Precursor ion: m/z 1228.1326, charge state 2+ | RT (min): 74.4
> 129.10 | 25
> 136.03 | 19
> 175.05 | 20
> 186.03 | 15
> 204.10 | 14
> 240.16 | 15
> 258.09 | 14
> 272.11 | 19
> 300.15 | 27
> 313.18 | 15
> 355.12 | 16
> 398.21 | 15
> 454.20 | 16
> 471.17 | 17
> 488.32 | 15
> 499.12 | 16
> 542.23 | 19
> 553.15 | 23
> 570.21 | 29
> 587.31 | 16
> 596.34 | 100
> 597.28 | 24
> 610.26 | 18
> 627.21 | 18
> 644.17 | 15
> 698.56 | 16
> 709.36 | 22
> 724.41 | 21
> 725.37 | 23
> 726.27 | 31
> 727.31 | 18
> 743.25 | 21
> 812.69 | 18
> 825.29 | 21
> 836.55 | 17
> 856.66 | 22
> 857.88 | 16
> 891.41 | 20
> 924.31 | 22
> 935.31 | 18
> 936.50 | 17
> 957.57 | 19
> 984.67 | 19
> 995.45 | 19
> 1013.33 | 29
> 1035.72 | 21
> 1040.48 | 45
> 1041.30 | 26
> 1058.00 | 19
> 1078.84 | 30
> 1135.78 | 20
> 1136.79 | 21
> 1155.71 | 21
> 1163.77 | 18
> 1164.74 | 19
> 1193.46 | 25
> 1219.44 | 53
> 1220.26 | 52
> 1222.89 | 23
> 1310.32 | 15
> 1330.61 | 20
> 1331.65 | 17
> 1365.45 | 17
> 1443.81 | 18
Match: ANNMGVGVVGIIECNFLKPTHNK
Confidence: near certain, 99%
Calculated monoisotopic mass: 2454.2512 Da
Mass error: -0.2 ppm
Cleavages seen: 14 of 22
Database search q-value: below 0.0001
Protein match: MORC family CW-type zinc finger protein 3 (Morc3, F7BJB9)
Location: 336-358
Organism: Mus musculus
Marked peaks:
y1-18: 129.10
b2: 186.03
a3: 272.11
b3: 300.15
y3: 398.21
b5-17: 471.17
b5: 488.32
y4: 499.12
b6-17: 570.21
b6: 587.31
y5: 596.34
y5 iso1: 597.28
b7-17: 627.21
b7: 644.17
y6: 724.41
b8-18: 725.37
b8-17: 726.27
b8-17 iso1: 727.31
b8: 743.25
b9-17: 825.29
y17(2+): 935.31
y8: 984.67
b11-17: 995.45
y19(2+): 1013.33
y20(2+): 1078.84
y21(2+): 1135.78
prec-18(2+): 1219.44
y11: 1330.61
y11 iso1: 1331.65
y12: 1443.81

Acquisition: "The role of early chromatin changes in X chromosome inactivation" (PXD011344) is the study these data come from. This sample is of Mus musculus origin. Protease: trypsin. Spectra from Orbitrap Fusion, fragmentation method HCD. Fragments were measured at unit resolution, so match them within 0.5 m/z.